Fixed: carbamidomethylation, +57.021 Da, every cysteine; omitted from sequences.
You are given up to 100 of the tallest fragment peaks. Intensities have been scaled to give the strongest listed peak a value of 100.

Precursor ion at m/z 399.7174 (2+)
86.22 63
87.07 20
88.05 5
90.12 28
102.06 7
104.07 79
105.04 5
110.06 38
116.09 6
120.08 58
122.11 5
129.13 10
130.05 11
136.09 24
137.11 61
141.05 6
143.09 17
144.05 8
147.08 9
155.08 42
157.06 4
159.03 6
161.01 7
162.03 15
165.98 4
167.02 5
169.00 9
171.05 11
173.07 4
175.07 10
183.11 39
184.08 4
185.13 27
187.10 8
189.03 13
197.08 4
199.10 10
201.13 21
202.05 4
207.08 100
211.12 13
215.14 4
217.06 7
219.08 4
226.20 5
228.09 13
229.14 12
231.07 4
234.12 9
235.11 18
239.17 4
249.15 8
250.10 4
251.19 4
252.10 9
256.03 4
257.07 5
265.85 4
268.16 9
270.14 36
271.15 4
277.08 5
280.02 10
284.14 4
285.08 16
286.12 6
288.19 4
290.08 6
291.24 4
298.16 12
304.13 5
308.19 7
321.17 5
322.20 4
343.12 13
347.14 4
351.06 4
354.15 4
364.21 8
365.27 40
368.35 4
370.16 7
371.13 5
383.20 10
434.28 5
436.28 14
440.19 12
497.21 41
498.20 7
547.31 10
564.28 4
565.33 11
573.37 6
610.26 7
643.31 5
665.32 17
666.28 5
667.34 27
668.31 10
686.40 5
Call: MGIGGLDK[Label:13C(6)15N(2)] (0.99)
Modified residues: a heavy SILAC label on K8 | Molecular formula: C27[13C]6H59N7[15N]2O11S | Theoretical neutral mass: 797.4197 Da | Precursor error: +0.7 ppm | Bond coverage: 7 of 7 | Residues the ladder does not order: none
Fragment ions: y1 = 155.08, y2 = 270.14, y3 = 383.20, y4 = 440.19, y5 = 497.21, y6 = 610.26, y7 = 667.34, b2 = 189.03, y1-H2O = 137.11, y2-H2O = 252.10, b2-H2O = 171.05, b3-H2O = 284.14, a2 = 161.01, L/I immonium = 86.22, y5 M+1 = 498.20, y7 M+1 = 668.31

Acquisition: Derived from Homo sapiens. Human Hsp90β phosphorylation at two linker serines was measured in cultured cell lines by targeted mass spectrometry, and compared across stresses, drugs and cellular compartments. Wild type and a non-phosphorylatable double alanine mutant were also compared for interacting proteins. The mass spectrometer used for acquisition was Orbitrap Fusion. Low-resolution MS/MS; allow 0.5 m/z on fragment masses.